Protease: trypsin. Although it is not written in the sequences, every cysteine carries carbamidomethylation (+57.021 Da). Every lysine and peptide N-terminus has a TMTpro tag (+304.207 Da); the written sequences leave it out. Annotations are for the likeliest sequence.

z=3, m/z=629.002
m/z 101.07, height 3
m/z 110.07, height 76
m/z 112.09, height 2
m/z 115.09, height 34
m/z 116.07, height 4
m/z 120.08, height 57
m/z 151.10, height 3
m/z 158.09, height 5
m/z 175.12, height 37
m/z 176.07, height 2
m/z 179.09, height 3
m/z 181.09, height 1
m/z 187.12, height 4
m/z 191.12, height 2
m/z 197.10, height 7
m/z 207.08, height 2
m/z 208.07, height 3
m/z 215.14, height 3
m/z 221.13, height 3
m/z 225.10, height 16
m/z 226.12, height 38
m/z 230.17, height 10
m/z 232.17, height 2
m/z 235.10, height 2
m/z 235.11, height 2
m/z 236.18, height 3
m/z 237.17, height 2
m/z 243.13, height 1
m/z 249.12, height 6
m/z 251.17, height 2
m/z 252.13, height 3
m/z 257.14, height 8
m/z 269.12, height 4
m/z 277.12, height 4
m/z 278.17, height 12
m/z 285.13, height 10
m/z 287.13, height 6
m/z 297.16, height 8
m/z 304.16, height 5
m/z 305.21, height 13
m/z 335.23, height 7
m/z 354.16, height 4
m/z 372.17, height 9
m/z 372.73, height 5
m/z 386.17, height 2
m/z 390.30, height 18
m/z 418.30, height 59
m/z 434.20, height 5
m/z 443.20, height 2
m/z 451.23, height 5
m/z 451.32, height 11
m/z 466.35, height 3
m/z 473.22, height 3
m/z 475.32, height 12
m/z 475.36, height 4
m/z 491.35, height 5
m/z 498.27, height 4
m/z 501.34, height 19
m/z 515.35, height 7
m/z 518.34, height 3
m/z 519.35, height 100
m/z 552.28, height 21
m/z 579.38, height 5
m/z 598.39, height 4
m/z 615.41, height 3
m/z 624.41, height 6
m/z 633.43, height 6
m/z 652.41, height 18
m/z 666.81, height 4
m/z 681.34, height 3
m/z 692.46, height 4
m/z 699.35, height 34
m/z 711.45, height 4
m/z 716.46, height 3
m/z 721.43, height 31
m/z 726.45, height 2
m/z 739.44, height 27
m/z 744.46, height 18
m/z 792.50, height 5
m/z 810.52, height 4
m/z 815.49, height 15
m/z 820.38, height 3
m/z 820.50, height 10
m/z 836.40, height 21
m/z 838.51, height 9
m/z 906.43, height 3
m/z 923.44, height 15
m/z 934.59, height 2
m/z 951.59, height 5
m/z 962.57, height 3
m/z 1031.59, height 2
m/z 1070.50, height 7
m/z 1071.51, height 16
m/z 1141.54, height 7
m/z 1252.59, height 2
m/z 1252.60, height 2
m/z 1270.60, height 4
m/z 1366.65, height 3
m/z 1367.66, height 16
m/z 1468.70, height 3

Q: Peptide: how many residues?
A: Peptide length = 13 residues.

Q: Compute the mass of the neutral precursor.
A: The expression (m/z − 1.00728) × 3 evaluates to 1883.984 Da.

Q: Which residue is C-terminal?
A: Arginine (R).

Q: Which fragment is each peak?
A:
mz,ion
175.12,y1
304.16,y2
451.23,y3
226.12,y3^2
552.28,y4
699.35,y5
836.40,y6
923.44,y7
1070.50,y8
1141.54,y9
1366.65,y11
418.30,b1
519.35,b2
744.46,b4
815.49,b5
962.57,b6
158.09,y1-17
287.13,y2-17
434.20,y3-17
681.34,y5-18
501.34,b2-18
598.39,b3-18
726.45,b4-18
1031.59,b7-18
390.30,a1
491.35,a2
716.46,a4
197.10,internal-SH-28
221.13,internal-FT-28
225.10,internal-SH
249.12,internal-FT
257.14,internal-HF-28
277.12,internal-FE
285.13,internal-HF
297.16,internal-PQA
354.16,internal-FSH-18
372.17,internal-FSH
443.20,internal-AFSH
473.22,internal-SHFT
101.07,immonium Q
110.07,immonium H
112.09,immonium R-17
120.08,immonium F
305.21,cleaved tag

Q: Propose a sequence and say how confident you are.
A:
#1 LTPQAFSHFTFER (confidence 0.99)

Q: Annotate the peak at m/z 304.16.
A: The signal at m/z 304.16 is annotated y2: the last 2 residues (ER), charge 1+.

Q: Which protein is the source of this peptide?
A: Eukaryotic elongation factor 2 kinase (EEF2K, O00418), residues 253 to 265.

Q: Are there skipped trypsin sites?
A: It has none.